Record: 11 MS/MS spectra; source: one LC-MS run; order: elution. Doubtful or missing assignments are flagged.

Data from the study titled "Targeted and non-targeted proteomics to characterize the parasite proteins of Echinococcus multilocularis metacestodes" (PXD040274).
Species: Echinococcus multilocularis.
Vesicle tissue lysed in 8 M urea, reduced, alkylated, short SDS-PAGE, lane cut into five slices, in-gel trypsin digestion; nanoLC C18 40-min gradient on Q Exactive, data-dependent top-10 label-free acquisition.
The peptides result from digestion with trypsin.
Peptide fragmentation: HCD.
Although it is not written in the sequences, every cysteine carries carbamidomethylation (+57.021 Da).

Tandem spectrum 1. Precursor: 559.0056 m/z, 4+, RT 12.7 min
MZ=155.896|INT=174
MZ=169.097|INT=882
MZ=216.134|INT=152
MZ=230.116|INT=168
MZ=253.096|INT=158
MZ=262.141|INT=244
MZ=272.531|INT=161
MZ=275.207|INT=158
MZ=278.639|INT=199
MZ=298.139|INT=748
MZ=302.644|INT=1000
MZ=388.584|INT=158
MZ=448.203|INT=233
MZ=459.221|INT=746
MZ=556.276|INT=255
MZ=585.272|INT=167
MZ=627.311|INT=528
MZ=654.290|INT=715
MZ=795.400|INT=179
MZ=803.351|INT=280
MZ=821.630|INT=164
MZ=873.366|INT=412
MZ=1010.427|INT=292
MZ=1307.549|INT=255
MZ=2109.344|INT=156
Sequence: SKQDPAPAEPAEHGSGSHGEDK via the M+2 peak - 0.99
Modifications: none | Theoretical neutral mass: 2229.9887 Da | Intensity explained: 72% | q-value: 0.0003 | Taxon: Echinococcus multilocularis | Measured neutral mass: 2231.993 Da (M+2 peak)
Fragment assignments:
  262.141 y(2)+ +DK
  448.203 y(4)+ +GE
  585.272 y(5)+ +H
  873.366 y(9)+
  1010.427 y(10)+ +H
  1307.549 y(13)+ +PAE
  654.290 y(13)++
  216.134 b(2)+ +SK
  459.221 b(4)+ +QD
  230.116 b(4)++
  556.276 b(5)+ +P
  278.639 b(5)++
  627.311 b(6)+ +A
  795.400 b(8)+ +PA
  169.097 internal PA
  298.139 internal PAE

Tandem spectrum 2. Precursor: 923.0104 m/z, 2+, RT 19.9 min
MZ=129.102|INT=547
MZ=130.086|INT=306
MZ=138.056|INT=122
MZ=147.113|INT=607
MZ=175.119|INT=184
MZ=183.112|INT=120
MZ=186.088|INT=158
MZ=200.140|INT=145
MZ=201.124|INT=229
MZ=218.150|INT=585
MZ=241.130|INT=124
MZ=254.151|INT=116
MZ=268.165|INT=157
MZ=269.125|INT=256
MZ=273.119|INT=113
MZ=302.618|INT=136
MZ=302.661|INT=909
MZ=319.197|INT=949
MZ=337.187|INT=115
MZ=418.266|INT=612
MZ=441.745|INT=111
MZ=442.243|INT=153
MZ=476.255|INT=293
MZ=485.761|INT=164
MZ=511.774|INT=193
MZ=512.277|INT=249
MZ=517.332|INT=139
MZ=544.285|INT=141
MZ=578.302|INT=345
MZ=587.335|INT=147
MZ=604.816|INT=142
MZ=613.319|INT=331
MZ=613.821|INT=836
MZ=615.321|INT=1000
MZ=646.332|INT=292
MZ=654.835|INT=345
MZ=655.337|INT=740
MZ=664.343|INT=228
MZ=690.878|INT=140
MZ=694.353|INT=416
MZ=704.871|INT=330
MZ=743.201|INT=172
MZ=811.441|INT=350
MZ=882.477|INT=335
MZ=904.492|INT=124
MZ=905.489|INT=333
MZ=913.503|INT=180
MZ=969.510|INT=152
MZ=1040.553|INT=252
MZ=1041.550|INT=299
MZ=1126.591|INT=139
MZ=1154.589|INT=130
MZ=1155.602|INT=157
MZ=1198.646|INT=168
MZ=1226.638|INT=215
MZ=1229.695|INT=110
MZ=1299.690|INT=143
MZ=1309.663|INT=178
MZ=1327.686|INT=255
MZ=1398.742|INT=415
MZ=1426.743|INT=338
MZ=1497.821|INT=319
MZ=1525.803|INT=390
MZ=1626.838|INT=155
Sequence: TRGGTAAPVASANATVVTAK via the M+2 peak - 0.95
Modifications: none | Theoretical neutral mass: 1841.9959 Da | Intensity explained: 62% | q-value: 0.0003 | Taxon: Echinococcus multilocularis | Measured neutral mass: 1844.006 Da (M+2 peak)
Fragment assignments:
  147.113 y(1)+ +K
  218.150 y(2)+ +A
  319.197 y(3)+ +T
  418.266 y(4)+ +V
  517.332 y(5)+ +V
  544.285 b(6)+
  615.321 b(7)+ +A
  811.441 b(9)+ +PV
  882.477 b(10)+ +A
  441.745 b(10)++
  969.510 b(11)+ +S
  1040.553 b(12)+ +A
  1154.589 b(13)+ +N
  613.319 b(14)++ +A
  129.102 y(1)-H2O+
  130.086 y(1)-NH3+
  200.140 y(2)-H2O+
  201.124 y(2)-NH3+
  241.130 b(2)-NH3+
  476.255 b(11)-H2O++
  511.774 b(12)-H2O++
  1309.663 b(15)-NH3+
  654.835 b(15)-H2O++
  655.337 b(15)-NH3++
  704.871 b(16)-NH3++
  1126.591 a(13)+
  913.503 p-NH3++
  186.088 internal AN
  268.165 internal APV
  273.119 internal SAN
  442.243 b(10)++ M+1
  512.277 b(12)-H2O++ M+1
  613.821 b(14)++ M+1
  1041.550 b(12)+ M+1
  1155.602 b(13)+ M+1

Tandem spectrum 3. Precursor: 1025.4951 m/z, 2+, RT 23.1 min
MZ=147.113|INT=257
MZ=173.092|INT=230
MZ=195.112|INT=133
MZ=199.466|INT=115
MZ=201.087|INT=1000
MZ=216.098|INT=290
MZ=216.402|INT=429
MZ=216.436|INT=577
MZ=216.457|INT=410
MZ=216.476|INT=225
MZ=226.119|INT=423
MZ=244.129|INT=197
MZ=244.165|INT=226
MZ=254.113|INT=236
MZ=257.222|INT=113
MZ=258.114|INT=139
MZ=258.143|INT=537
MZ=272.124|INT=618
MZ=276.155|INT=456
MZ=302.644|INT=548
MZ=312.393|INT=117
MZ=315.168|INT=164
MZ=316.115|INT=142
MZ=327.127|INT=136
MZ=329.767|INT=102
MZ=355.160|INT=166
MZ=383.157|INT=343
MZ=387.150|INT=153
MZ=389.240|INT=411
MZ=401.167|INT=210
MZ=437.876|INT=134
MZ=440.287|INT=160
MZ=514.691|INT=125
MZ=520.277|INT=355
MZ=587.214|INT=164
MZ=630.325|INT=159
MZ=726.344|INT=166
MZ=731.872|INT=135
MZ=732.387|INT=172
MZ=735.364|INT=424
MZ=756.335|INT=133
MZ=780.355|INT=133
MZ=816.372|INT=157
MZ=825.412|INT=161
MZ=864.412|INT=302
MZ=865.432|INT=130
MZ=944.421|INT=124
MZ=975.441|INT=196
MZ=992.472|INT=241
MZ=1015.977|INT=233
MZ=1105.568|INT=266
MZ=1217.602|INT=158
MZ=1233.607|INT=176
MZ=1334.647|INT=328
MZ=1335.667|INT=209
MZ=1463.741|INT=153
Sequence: EAAEADKTQLQESQMLEK via the M+1 peak - 0.99
Modifications: none | Theoretical neutral mass: 2047.9732 Da | Intensity explained: 59% | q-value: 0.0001 | Taxon: Echinococcus multilocularis | Measured neutral mass: 2048.976 Da (M+1 peak)
Fragment assignments:
  147.113 y(1)+ +K
  276.155 y(2)+ +E
  389.240 y(3)+ +L
  520.277 y(4)+ +M
  735.364 y(6)+ +SQ
  864.412 y(7)+ +E
  992.472 y(8)+ +Q
  1105.568 y(9)+ +L
  1233.607 y(10)+ +Q
  1334.647 y(11)+ +T
  731.872 y(12)++ +K
  201.087 b(2)+ +EA
  272.124 b(3)+ +A
  401.167 b(4)+ +E
  816.372 b(8)+
  944.421 b(9)+ +Q
  258.143 y(2)-H2O+
  630.325 y(5)-H2O+
  975.441 y(8)-NH3+
  254.113 b(3)-H2O+
  383.157 b(4)-H2O+
  173.092 a(2)+
  244.129 a(3)+
  1015.977 p-H2O++
  216.098 internal SQ
  315.168 internal ADK
  316.115 internal EAD
  387.150 internal AEAD

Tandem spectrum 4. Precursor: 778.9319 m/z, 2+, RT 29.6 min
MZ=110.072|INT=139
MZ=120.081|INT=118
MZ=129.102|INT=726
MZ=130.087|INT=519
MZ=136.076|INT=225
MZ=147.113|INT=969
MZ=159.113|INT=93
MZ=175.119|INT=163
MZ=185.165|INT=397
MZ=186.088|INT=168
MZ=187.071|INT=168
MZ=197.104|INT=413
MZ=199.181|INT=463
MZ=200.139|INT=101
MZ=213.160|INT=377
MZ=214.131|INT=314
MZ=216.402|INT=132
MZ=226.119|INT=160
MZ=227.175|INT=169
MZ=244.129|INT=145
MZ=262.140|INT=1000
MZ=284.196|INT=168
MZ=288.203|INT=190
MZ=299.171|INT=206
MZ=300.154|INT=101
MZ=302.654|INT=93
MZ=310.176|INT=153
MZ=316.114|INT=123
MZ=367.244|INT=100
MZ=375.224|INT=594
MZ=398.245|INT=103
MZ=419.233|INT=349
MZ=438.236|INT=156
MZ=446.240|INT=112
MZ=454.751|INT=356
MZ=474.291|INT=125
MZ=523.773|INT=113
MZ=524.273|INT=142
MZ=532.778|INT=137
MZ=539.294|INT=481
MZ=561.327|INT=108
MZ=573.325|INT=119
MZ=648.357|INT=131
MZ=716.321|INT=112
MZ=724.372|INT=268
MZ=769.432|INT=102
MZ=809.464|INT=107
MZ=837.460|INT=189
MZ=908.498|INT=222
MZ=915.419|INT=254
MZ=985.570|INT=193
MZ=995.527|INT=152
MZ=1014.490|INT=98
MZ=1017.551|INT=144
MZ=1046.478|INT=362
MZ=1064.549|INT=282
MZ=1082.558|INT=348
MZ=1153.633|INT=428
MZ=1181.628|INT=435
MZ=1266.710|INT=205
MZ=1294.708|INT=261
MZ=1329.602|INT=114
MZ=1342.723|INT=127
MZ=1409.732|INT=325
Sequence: GRPLDANLASSVLDK via the M+1 peak - 0.90
Modifications: none | Theoretical neutral mass: 1554.8366 Da | Intensity explained: 72% | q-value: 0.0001 | Taxon: Echinococcus multilocularis | Measured neutral mass: 1555.849 Da (M+1 peak)
Fragment assignments:
  147.113 y(1)+ +K
  262.140 y(2)+ +D
  375.224 y(3)+ +L
  474.291 y(4)+ +V
  561.327 y(5)+ +S
  648.357 y(6)+ +S
  1017.551 y(10)+
  1342.723 y(13)+ +PLD
  214.131 b(2)+ +GR
  539.294 b(5)+ +PLD
  724.372 b(7)+ +AN
  837.460 b(8)+ +L
  419.233 b(8)++
  908.498 b(9)+ +A
  454.751 b(9)++
  995.527 b(10)+ +S
  1082.558 b(11)+ +S
  1181.628 b(12)+ +V
  1294.708 b(13)+ +L
  1409.732 b(14)+ +D
  129.102 y(1)-H2O+
  130.087 y(1)-NH3+
  244.129 y(2)-H2O+
  197.104 b(2)-NH3+
  446.240 b(9)-NH3++
  1064.549 b(11)-H2O+
  532.778 b(11)-H2O++
  809.464 a(8)+
  1153.633 a(12)+
  1266.710 a(13)+
  185.165 internal VL-CO
  186.088 internal AN
  187.071 internal DA
  213.160 internal VL
  299.171 internal ANL
  300.154 internal LDA
  367.244 internal RPL

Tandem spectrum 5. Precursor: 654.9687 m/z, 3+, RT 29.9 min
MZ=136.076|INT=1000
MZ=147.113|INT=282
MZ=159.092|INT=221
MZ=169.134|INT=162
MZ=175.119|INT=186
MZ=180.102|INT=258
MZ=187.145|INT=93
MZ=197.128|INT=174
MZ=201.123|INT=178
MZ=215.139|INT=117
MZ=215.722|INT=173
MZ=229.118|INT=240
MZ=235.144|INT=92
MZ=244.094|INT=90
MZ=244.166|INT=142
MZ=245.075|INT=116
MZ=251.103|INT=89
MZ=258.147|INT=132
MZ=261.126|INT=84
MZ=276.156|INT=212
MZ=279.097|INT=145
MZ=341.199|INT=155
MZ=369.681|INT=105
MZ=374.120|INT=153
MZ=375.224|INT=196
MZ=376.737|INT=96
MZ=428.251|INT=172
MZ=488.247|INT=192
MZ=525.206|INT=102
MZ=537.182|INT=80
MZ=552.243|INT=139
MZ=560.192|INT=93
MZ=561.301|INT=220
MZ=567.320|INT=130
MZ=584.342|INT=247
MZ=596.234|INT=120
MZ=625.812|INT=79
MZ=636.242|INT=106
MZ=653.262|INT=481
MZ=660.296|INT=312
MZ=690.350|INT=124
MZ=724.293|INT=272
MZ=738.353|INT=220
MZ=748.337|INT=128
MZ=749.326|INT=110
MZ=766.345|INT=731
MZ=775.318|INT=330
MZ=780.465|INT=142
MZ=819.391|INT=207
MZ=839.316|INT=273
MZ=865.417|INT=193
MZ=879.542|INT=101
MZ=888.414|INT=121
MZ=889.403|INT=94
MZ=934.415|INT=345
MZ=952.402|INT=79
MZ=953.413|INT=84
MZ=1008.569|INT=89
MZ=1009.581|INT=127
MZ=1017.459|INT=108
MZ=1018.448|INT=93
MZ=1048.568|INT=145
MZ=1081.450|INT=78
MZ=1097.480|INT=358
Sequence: SGHNEAGLVYDEEWVEK via the M+1 peak - 0.99
Modifications: none | Theoretical neutral mass: 1960.8803 Da | Intensity explained: 54% | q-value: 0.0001 | Taxon: Echinococcus multilocularis | Measured neutral mass: 1961.884 Da (M+1 peak)
Fragment assignments:
  147.113 y(1)+ +K
  276.156 y(2)+ +E
  375.224 y(3)+ +V
  561.301 y(4)+ +W
  690.350 y(5)+ +E
  819.391 y(6)+ +E
  934.415 y(7)+ +D
  1097.480 y(8)+ +Y
  525.206 b(5)+
  653.262 b(7)+ +AG
  766.345 b(8)+ +L
  865.417 b(9)+ +V
  258.147 y(2)-H2O+
  636.242 b(7)-NH3+
  748.337 b(8)-H2O+
  749.326 b(8)-NH3+
  738.353 a(8)+
  201.123 internal VE-CO
  229.118 internal VE
  244.094 internal NE
  245.075 internal DE
  251.103 internal YD-CO
  279.097 internal YD
  374.120 internal DEE
  537.182 internal YDEE
  136.076 immonium Y
  159.092 immonium W

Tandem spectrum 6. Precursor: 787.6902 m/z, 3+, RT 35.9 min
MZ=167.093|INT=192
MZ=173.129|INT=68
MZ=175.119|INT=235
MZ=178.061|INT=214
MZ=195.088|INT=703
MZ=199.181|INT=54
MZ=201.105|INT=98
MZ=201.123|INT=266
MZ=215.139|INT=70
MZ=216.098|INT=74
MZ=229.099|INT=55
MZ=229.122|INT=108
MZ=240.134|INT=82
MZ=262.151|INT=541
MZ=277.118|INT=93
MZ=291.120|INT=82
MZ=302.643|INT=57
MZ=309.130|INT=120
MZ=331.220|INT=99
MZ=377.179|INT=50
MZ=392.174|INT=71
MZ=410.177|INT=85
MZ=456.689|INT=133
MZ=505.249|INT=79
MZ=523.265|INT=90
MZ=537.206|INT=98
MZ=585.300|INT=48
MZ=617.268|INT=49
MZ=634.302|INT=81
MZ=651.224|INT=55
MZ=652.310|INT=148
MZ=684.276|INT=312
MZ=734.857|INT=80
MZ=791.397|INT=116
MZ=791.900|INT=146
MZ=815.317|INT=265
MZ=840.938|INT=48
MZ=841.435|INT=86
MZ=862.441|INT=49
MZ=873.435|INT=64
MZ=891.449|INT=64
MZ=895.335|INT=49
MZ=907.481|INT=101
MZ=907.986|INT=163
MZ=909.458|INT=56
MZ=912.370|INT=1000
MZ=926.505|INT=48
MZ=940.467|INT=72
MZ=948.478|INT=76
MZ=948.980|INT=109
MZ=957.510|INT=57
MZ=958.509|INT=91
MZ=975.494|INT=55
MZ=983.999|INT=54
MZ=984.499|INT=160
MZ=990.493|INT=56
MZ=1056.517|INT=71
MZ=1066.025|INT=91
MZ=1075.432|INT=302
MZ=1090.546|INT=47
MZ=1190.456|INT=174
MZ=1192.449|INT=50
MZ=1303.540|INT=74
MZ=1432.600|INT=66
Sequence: GHNTLEKFELDYPMFCDSR via the M+2 peak - 0.99
Modifications: only the fixed ones | Theoretical neutral mass: 2358.0409 Da | Intensity explained: 66% | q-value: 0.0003 | Taxon: Echinococcus multilocularis | Measured neutral mass: 2360.049 Da (M+2 peak)
Fragment assignments:
  175.119 y(1)+ +R
  262.151 y(2)+ +S
  377.179 y(3)+ +D
  537.206 y(4)+ +C
  684.276 y(5)+ +F
  815.317 y(6)+ +M
  912.370 y(7)+ +P
  456.689 y(7)++
  1075.432 y(8)+ +Y
  1190.456 y(9)+ +D
  1303.540 y(10)+ +L
  1432.600 y(11)+ +E
  195.088 b(2)+ +GH
  309.130 b(3)+ +N
  410.177 b(4)+ +T
  523.265 b(5)+ +L
  652.310 b(6)+ +E
  1056.517 b(9)+ +KFE
  585.300 b(10)++ +L
  895.335 y(7)-NH3+
  291.120 b(3)-H2O+
  392.174 b(4)-H2O+
  505.249 b(5)-H2O+
  634.302 b(6)-H2O+
  909.458 b(8)-H2O+
  167.093 a(2)+
  201.105 internal PM-CO
  215.139 internal TL
  216.098 internal NT
  229.099 internal PM
  277.118 internal FE
  651.224 internal PMFCD

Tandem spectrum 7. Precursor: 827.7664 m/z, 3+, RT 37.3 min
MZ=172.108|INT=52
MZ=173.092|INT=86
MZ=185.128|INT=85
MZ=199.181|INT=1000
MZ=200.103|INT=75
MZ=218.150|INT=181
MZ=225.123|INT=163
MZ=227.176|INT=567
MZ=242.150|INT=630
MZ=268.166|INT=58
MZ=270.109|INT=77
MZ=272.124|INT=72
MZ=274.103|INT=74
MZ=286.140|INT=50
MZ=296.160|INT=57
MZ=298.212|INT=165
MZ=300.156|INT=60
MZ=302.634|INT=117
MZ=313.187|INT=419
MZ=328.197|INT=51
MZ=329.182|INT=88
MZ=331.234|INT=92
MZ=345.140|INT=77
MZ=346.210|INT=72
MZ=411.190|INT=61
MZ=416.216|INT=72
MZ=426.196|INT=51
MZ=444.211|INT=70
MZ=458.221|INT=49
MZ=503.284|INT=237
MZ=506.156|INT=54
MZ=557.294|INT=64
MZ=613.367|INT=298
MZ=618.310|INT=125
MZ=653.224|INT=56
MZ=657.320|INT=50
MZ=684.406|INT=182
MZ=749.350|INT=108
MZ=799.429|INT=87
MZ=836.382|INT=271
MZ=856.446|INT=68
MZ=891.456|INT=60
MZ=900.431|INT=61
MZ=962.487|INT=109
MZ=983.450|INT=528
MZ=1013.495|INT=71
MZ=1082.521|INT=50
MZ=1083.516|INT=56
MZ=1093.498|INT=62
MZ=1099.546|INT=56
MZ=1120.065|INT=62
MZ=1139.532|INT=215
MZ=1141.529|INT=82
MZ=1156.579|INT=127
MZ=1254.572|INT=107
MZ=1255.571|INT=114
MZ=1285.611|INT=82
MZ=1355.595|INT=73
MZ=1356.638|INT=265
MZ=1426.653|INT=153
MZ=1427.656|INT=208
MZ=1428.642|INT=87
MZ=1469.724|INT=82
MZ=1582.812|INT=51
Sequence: IQALDASAGALLAEGHYDAPGIQAK via the M+1 peak - 0.99
Modifications: none | Theoretical neutral mass: 2479.2707 Da | Intensity explained: 44% | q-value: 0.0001 | Taxon: Echinococcus multilocularis | Measured neutral mass: 2480.277 Da (M+1 peak)
Fragment assignments:
  218.150 y(2)+ +AK
  346.210 y(3)+ +Q
  613.367 y(6)+ +PGI
  684.406 y(7)+ +A
  799.429 y(8)+ +D
  962.487 y(9)+ +Y
  1099.546 y(10)+ +H
  1156.579 y(11)+ +G
  1285.611 y(12)+ +E
  1356.638 y(13)+ +A
  1469.724 y(14)+ +L
  1582.812 y(15)+ +L
  891.456 y(18)++ +AGA
  1120.065 y(23)++
  242.150 b(2)+ +IQ
  313.187 b(3)+ +A
  328.197 y(3)-H2O+
  329.182 y(3)-NH3+
  1082.521 y(10)-NH3+
  1139.532 y(11)-NH3+
  225.123 b(2)-NH3+
  296.160 b(3)-NH3+
  200.103 internal AGA
  268.166 internal PGI
  274.103 internal DAS
  298.212 internal ALL
  300.156 internal ALD
  345.140 internal DASA
  1083.516 y(10)-NH3+ M+1

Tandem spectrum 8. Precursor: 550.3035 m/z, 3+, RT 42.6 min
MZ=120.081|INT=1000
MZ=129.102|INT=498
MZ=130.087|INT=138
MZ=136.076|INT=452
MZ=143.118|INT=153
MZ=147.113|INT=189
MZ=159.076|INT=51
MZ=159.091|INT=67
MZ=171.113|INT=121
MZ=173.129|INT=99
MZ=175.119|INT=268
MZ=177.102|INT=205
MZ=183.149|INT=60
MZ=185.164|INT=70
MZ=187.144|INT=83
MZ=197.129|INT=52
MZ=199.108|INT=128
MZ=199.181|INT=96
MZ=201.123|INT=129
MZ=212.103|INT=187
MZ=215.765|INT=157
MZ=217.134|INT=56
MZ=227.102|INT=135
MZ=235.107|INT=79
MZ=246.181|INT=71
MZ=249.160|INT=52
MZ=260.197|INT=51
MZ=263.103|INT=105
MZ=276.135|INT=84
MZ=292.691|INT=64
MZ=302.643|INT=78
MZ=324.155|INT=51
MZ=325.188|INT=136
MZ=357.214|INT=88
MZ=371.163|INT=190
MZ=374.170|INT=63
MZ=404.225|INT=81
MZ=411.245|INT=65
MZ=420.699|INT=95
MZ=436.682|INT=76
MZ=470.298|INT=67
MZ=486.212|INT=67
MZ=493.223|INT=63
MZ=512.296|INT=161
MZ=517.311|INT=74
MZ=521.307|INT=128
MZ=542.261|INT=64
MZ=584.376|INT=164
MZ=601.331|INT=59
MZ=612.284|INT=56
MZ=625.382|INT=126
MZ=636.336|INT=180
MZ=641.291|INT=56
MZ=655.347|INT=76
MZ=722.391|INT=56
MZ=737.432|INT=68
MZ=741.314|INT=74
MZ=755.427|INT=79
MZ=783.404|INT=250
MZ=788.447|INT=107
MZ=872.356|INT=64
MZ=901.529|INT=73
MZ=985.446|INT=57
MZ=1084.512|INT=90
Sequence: GFPPEFALYLTHVR via the M+2 peak - 0.75; alternatively another sequence or form - 0.25
Measured neutral mass: 1647.889 Da (M+2 peak)
Fragment assignments:
  175.119 y(1)+ +R
  411.245 y(3)+ +HV
  512.296 y(4)+ +T
  625.382 y(5)+ +L
  788.447 y(6)+ +Y
  901.529 y(7)+ +L
  177.102 a(2)+
  324.155 internal PPE
  374.170 internal PEF
  542.261 internal PPEFA
  655.347 internal PPEFAL
  120.081 immonium F
  136.076 immonium Y

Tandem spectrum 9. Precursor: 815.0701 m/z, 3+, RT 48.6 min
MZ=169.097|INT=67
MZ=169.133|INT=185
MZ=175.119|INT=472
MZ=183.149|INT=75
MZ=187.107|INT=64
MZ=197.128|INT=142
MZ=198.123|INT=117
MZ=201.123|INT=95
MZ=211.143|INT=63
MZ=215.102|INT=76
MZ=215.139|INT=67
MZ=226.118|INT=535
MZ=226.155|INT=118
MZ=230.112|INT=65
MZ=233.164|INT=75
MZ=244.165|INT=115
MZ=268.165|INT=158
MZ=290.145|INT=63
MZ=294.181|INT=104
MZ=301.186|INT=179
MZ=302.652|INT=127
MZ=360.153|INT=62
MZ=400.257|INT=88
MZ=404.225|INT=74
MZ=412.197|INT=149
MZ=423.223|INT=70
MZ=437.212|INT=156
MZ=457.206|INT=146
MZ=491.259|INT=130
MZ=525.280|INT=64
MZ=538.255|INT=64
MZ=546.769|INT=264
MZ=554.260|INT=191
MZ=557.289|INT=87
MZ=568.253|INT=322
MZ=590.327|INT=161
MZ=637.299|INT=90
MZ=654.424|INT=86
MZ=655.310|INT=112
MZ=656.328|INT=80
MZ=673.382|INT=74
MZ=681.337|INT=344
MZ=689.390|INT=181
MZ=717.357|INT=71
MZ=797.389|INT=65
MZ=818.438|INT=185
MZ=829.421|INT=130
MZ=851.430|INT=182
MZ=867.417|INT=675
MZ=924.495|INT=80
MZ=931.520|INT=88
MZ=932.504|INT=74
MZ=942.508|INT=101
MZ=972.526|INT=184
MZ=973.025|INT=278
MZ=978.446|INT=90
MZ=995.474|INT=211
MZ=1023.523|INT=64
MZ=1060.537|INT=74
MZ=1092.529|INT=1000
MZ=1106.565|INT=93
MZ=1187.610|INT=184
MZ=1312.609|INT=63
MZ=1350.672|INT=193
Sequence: KPPPFDFLSTGYPQWLMFDR via the M+1 peak - 0.99
Modifications: none | Theoretical neutral mass: 2441.1878 Da | Intensity explained: 60% | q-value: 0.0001 | Taxon: Echinococcus multilocularis | Measured neutral mass: 2442.188 Da (M+1 peak)
Fragment assignments:
  175.119 y(1)+ +R
  290.145 y(2)+ +D
  437.212 y(3)+ +F
  568.253 y(4)+ +M
  681.337 y(5)+ +L
  867.417 y(6)+ +W
  995.474 y(7)+ +Q
  1092.529 y(8)+ +P
  546.769 y(8)++
  1312.609 y(10)+ +GY
  226.155 b(2)+ +KP
  829.421 b(7)+
  942.508 b(8)+ +L
  1187.610 b(11)+ +STG
  1350.672 b(12)+ +Y
  978.446 y(7)-NH3+
  538.255 y(8)-NH3++
  924.495 b(8)-H2O+
  557.289 b(10)-NH3++
  198.123 internal PQ-CO
  201.123 internal LS
  226.118 internal PQ
  360.153 internal PFD
  412.197 internal PQW
  457.206 internal PPFD
  525.280 internal PQWL
  554.260 internal PPPFD
  717.357 internal PPFDFL

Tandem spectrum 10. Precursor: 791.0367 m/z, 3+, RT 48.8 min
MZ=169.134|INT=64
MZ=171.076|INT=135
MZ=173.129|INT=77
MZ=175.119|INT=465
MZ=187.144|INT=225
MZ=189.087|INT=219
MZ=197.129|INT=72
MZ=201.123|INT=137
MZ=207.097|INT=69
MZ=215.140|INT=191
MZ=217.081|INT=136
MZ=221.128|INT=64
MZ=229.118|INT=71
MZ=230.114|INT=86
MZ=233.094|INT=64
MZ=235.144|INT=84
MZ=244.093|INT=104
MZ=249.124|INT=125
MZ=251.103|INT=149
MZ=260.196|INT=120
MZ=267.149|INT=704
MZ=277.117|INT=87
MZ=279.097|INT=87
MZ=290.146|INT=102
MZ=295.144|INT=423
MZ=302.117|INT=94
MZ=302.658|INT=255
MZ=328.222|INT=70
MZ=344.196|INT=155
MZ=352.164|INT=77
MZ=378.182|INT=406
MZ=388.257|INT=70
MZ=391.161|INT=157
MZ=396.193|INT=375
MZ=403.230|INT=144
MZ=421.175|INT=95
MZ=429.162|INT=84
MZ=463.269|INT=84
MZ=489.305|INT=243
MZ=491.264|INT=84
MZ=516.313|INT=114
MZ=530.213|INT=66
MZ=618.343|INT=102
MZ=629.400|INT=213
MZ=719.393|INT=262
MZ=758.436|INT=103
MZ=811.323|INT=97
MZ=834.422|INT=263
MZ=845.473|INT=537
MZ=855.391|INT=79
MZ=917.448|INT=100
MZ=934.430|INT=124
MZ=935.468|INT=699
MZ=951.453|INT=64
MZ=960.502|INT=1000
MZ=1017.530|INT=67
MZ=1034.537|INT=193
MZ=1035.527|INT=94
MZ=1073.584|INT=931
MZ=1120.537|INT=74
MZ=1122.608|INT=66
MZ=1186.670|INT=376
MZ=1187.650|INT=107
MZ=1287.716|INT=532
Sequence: STMTFNEFVDYVTDTETQLK via the M+2 peak - 0.99
Modifications: none | Theoretical neutral mass: 2368.0781 Da | Intensity explained: 22% | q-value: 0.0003 | Taxon: Echinococcus multilocularis | Measured neutral mass: 2370.088 Da (M+2 peak)
Fragment assignments:
  260.196 y(2)+ +LK
  388.257 y(3)+ +Q
  489.305 y(4)+ +T
  618.343 y(5)+ +E
  719.393 y(6)+ +T
  834.422 y(7)+ +D
  935.468 y(8)+ +T
  1034.537 y(9)+ +V
  189.087 b(2)+ +ST
  421.175 b(4)+ +MT
  811.323 b(7)+ +FNE
  917.448 y(8)-H2O+
  171.076 b(2)-H2O+
  302.117 b(3)-H2O+
  391.161 internal FNE

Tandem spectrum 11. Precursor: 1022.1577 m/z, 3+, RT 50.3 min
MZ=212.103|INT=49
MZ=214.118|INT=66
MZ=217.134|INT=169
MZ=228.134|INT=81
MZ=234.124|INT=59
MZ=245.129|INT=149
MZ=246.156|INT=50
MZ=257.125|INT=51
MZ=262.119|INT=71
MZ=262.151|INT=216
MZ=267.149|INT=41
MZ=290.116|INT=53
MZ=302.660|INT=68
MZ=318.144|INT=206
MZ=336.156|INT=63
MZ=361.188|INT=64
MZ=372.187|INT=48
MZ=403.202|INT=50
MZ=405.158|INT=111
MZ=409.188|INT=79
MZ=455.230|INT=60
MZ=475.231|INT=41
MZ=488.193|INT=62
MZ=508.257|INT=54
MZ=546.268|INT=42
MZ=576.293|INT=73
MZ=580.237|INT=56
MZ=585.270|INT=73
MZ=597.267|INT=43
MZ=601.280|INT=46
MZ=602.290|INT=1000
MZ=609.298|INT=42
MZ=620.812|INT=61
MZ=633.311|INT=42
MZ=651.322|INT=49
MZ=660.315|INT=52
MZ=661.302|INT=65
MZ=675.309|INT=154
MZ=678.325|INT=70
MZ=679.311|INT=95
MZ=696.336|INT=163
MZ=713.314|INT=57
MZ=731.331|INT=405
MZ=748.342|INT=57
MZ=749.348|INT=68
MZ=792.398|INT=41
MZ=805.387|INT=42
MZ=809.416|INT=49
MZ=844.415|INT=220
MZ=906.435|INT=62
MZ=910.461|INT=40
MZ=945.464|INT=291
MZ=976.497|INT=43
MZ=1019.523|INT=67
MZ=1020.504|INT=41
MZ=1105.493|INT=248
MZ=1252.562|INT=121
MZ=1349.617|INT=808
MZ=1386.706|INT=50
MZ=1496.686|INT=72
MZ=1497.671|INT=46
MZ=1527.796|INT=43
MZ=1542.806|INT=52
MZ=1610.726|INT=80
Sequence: STFFNVLTTSAAAAANFPFCTIEPNESR via the M+1 peak - 0.99
Modifications: only the fixed ones | Theoretical neutral mass: 3062.4444 Da | Intensity explained: 76% | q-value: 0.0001 | Taxon: Echinococcus multilocularis | Measured neutral mass: 3063.451 Da (M+1 peak)
Fragment assignments:
  262.151 y(2)+ +SR
  602.290 y(5)+ +PNE
  731.331 y(6)+ +E
  844.415 y(7)+ +I
  945.464 y(8)+ +T
  1105.493 y(9)+ +C
  1252.562 y(10)+ +F
  1349.617 y(11)+ +P
  675.309 y(11)++
  1496.686 y(12)+ +F
  1610.726 y(13)+ +N
  336.156 b(3)+ +STF
  597.267 b(5)+ +FN
  696.336 b(6)+ +V
  809.416 b(7)+ +L
  910.461 b(8)+ +T
  318.144 b(3)-H2O+
  580.237 b(5)-NH3+
  678.325 b(6)-H2O+
  679.311 b(6)-NH3+
  792.398 b(7)-NH3+
  212.103 internal PN
  214.118 internal NV
  217.134 internal FP-CO
  234.124 internal FN-CO
  245.129 internal FP
  257.125 internal AAN
  262.119 internal FN
  361.188 internal FNV
  405.158 internal PFC
  409.188 internal FFN
  508.257 internal FFNV